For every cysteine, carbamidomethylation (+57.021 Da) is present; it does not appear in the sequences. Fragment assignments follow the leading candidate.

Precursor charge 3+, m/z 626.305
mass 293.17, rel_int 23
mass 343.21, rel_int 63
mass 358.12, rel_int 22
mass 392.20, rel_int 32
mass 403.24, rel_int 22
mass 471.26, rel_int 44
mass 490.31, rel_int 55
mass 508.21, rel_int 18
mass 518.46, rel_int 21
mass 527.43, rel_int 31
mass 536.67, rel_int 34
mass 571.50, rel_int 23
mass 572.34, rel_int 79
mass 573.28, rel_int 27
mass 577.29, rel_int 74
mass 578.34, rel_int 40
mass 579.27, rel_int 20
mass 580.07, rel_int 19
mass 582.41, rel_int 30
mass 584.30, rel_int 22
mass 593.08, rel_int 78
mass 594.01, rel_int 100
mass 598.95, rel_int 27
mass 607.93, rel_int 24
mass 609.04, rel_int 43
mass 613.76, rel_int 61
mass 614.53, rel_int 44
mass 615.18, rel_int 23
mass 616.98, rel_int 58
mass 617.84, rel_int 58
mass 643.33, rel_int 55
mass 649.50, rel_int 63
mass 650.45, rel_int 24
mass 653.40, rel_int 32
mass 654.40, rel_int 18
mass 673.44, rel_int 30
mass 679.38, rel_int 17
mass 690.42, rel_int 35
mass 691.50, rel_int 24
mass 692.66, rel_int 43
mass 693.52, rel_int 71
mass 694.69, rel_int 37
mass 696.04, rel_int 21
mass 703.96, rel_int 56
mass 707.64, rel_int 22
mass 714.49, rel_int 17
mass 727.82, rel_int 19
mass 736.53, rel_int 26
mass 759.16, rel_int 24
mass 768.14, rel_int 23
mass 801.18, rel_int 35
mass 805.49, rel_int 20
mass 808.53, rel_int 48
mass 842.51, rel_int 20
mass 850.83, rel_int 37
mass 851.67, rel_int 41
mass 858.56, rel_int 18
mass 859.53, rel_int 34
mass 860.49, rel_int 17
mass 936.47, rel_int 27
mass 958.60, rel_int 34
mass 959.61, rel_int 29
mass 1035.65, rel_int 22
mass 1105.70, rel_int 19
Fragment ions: 343.21: y3 +PAR, 471.26: y4 +Q, 572.34: y5 +T, 643.33: y6 +A, 714.49: y7 +A, 842.51: y8 +Q, 536.67: y10^2 +MV, 358.12: b4, 805.49: b8, 936.47: b9 +M, 518.46: b10^2 +V, 582.41: b11^2 +Q, 617.84: b12^2 +A, 653.40: b13^2 +A, 703.96: b14^2 +T, 768.14: b15^2 +Q, 584.30: y11-H2O^2, 573.28: y5 iso1
Call: SGVNSCSLMVQAATQPAR (99%)
Modified residues: only the fixed ones
Calculated mass: 1875.8931 Da
Share of listed intensity explained: 29%
Backbone bonds with an ion: 9 of 17
Observed mass: 1875.893 Da

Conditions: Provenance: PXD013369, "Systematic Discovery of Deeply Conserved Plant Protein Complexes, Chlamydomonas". The sample was obtained from Chlamydomonas reinhardtii. Sample conditions: run type: fraction series; strain: UTEX 2337 (cell wall-less); material: whole cells; extract: nuclear extract (CelLytic PN kit); method: size exclusion fractionation (BioSep-SEC-s4000), Orbitrap Fusion; fraction: 27. Proteolysis: trypsin. The fragment scans are low resolution (about ±0.5 m/z).